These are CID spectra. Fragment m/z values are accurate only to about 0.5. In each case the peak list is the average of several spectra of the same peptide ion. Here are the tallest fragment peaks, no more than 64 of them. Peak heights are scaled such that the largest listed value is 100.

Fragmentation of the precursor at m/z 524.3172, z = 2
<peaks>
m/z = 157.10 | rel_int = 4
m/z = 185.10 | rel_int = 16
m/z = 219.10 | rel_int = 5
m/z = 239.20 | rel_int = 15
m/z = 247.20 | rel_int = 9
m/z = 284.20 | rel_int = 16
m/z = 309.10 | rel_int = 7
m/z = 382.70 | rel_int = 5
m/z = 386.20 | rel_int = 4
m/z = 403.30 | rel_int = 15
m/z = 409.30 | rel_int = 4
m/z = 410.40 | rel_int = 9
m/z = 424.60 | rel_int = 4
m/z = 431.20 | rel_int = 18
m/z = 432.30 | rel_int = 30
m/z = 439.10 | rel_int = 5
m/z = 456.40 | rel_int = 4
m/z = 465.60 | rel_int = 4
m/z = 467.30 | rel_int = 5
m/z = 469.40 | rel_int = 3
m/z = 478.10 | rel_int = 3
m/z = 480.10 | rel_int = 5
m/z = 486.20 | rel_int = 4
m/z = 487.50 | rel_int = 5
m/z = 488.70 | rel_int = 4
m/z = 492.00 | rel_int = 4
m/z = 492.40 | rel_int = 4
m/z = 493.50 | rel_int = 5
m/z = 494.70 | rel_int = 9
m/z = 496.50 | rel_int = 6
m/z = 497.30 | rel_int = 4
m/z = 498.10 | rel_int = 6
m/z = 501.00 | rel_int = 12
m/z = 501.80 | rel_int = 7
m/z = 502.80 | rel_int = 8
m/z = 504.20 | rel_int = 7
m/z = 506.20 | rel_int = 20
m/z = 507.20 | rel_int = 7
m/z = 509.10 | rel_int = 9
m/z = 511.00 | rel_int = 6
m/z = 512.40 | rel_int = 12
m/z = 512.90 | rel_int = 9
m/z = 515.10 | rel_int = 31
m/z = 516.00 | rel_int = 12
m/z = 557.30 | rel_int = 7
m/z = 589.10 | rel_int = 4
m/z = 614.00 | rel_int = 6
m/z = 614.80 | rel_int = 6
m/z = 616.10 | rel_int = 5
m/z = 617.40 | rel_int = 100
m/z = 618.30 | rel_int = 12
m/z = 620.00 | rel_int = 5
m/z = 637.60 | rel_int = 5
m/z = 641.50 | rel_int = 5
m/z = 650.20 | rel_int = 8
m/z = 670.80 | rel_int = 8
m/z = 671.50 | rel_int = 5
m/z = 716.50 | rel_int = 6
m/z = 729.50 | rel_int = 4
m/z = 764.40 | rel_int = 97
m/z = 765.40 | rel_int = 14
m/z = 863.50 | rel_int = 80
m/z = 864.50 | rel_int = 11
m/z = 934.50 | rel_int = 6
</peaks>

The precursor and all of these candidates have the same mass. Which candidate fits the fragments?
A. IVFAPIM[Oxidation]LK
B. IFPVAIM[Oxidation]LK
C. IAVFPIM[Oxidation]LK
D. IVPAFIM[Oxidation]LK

Option C. Ion types: b and y; matched: 6 for A, 3 for B, 12 for C and 3 for D.

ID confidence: confident, 99%
Annotated peaks: 157.10 (a2), 185.10 (b2), 284.20 (b3), 382.70 (y6²⁺), 403.30 (a4), 431.20 (b4), 432.30 (y7²⁺), 515.10 (p-H2O²⁺), 617.40 (y5), 618.30 (y5 iso1), 641.50 (b6), 764.40 (y6), 765.40 (y6 iso1), 863.50 (y7), 864.50 (y7 iso1), 934.50 (y8)